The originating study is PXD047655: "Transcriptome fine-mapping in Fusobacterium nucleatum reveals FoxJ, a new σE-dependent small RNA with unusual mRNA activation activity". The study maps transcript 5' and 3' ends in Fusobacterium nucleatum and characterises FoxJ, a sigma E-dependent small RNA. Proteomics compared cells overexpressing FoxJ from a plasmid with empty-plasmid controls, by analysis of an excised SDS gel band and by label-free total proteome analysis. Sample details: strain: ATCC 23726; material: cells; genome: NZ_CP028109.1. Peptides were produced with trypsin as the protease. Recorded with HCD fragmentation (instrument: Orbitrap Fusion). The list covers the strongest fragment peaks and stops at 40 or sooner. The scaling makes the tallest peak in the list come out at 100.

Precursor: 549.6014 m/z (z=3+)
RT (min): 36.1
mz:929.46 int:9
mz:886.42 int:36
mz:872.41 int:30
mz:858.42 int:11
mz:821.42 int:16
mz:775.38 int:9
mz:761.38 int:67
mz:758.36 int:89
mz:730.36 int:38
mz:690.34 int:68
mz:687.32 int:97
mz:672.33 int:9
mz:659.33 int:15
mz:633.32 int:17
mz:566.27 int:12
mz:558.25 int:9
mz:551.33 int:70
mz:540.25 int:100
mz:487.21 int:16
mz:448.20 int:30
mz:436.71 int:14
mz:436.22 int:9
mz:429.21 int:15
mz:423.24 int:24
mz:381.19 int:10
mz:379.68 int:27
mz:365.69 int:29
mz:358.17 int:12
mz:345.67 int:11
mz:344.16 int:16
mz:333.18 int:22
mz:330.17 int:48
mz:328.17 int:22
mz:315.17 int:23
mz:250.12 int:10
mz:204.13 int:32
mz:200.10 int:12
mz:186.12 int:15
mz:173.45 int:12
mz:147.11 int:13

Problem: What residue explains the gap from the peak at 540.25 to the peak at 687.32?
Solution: The step is 147.07; phenylalanine (F) has residue mass 147.07 and matches it.

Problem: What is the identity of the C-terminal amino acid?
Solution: K, lysine.

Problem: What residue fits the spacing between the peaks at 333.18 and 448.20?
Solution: gap=115.02; residue=aspartate (D); residue mass=115.03

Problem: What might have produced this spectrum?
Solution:
1. GGGRPDFAQAGGKDEGK (99%)

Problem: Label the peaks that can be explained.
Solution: y1 = 147.11, y2-H2O = 186.12, internal-AQ = 200.10, y2 = 204.13, y3-H2O = 315.17, b4 = 328.17, y3 = 333.18, b7^2 = 344.16, y7^2 = 345.67, internal-GGKD = 358.17, b8^2 = 379.68, y8^2 = 381.19, y9-H2O^2 = 436.22, y9-NH3^2 = 436.71, y4 = 448.20, b6 = 540.25, y6 = 633.32, a7 = 659.33, y7-H2O = 672.33, b7 = 687.32, y7 = 690.34, a8 = 730.36, b8 = 758.36, y8 = 761.38, a9 = 858.42, y9-NH3 = 872.41, b9 = 886.42

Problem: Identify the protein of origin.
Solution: Alanine--tRNA ligase (alaS, Q8RFJ8), residues 834 to 850.